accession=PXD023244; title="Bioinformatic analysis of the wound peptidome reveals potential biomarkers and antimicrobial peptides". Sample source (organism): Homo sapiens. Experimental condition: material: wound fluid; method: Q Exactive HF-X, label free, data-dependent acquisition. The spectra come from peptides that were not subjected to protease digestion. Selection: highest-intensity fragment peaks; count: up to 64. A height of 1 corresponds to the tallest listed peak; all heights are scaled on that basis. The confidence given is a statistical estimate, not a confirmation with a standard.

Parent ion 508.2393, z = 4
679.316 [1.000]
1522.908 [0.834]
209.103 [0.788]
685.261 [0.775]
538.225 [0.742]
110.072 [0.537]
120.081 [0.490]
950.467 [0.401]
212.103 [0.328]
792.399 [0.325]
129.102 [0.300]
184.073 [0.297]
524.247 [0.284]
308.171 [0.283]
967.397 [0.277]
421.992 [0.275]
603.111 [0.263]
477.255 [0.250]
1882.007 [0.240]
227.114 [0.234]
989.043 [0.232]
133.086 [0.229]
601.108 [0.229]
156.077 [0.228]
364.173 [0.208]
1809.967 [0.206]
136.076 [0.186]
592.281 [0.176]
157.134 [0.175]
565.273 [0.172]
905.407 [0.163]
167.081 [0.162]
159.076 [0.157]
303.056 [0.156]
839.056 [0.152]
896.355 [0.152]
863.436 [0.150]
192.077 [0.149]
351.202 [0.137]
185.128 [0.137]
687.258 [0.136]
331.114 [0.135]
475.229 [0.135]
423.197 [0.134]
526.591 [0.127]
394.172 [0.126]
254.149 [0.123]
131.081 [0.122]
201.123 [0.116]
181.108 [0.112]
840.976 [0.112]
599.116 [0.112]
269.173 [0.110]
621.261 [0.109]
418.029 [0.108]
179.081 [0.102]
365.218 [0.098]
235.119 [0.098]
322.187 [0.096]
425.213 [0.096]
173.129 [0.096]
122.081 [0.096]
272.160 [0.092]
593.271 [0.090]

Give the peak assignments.
156.077 y1, 227.114 y2, 364.173 y3, 477.255 y4, 592.281 y5, 679.316 y6, 792.399 y7, 863.436 y8, 950.467 y9, 209.103 b2, 308.171 b3, 423.197 b4, 212.103 b4++, 538.225 b5, 685.261 b6, 896.355 b8, 967.397 b9, 621.261 b6-CH4SO, 181.108 a2, 131.081 int. SA-CO, 157.134 int. AL-CO, 159.076 int. SA, 173.129 int. LS-CO, 185.128 int. AL, 201.123 int. LS, 254.149 int. ALS-H2O, 272.160 int. ALS, 322.187 int. LHA, 110.072 imm(H)

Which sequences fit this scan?
AHVDDM[Oxidation]PNALSALSDLHAH (0.99)

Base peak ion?
The ion y6 accounts for m/z 679.316: the last 6 residues (SDLHAH), charge 1+.